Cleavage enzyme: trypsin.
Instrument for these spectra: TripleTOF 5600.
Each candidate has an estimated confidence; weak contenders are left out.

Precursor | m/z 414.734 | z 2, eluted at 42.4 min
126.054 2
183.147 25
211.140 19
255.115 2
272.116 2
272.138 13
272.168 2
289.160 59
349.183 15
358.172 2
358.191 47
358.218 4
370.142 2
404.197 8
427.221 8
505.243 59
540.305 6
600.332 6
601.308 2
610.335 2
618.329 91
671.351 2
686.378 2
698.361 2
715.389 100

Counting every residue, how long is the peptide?
The peptide is 7 residues long.

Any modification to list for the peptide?
No.

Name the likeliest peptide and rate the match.
IPLTDNR [98%]

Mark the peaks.
y(2) +NR (289.160), y(4) +TD (505.243), y(5) +L (618.329), y(6)++ +P (358.191), b(2) +IP (211.140), b(5) +LTD (540.305), y(2)-NH3 (272.138), y(6)-H2O++ (349.183), a(2) (183.147), internal PLTD (427.221)

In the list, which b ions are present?
b2 and b5.

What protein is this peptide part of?
60S ribosomal protein L7 (CHLRE_12g537800v5, A0A2K3D598), residues 158 to 164.